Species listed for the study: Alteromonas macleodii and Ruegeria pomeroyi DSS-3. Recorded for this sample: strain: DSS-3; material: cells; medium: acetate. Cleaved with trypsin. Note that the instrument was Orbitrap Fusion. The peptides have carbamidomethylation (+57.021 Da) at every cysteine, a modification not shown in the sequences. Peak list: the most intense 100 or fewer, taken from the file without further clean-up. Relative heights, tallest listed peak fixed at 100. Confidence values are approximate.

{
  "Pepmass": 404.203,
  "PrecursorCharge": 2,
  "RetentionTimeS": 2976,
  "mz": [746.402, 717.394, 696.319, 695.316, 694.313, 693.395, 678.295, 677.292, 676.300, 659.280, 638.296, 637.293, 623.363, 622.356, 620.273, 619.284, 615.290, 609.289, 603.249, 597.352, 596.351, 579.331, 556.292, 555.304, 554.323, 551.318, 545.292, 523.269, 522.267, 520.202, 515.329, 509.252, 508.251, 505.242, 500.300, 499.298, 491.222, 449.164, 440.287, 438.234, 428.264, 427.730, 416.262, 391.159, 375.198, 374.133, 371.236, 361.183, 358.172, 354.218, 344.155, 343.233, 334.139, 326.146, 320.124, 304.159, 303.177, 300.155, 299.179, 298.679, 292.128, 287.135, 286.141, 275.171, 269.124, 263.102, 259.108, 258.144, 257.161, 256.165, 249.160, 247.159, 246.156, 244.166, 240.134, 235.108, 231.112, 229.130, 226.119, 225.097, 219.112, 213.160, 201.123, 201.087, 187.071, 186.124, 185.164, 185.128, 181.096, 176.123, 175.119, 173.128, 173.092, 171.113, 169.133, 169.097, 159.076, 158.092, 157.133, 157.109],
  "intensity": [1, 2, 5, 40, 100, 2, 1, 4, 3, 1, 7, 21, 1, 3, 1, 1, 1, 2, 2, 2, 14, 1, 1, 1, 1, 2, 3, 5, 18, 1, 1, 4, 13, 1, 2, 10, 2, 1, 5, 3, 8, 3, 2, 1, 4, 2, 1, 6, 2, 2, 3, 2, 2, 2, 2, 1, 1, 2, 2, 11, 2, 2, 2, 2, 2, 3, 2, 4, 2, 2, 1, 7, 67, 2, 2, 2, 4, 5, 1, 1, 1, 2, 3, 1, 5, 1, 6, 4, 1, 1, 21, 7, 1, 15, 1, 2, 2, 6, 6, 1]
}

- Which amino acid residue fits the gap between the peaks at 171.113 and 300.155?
  Between the peaks lies a gap of 129.042, matching glutamate (E), for which the residue mass is 129.043.

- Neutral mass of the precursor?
  Neutral mass: 806.391 Da; formula: (m/z − 1.00728) × 2.

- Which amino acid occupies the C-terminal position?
  R (arginine).

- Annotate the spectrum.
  {"175.119": "y(1)+", "246.156": "y(2)+", "361.183": "y(3)+", "508.251": "y(4)+", "637.293": "y(5)+", "694.313": "y(6)+", "171.113": "b(2)+", "300.155": "b(3)+", "157.109": "y(1)-H2O+", "158.092": "y(1)-NH3+", "229.130": "y(2)-NH3+", "344.155": "y(3)-NH3+", "491.222": "y(4)-NH3+", "619.284": "y(5)-H2O+", "676.300": "y(6)-H2O+", "677.292": "y(6)-NH3+", "159.076": "GE-CO internal", "187.071": "GE internal", "235.108": "FD-CO internal", "263.102": "FD internal", "334.139": "GEF internal", "449.164": "GEFD internal", "176.123": "y(1)+ isotope", "247.159": "y(2)+ isotope", "509.252": "y(4)+ isotope", "638.296": "y(5)+ isotope", "678.295": "y(6)-NH3+ isotope", "695.316": "y(6)+ isotope", "696.319": "y(6)+ 2nd isotope"}

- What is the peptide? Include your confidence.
  IGEFDAR
Confidence: very high
Other contenders: none found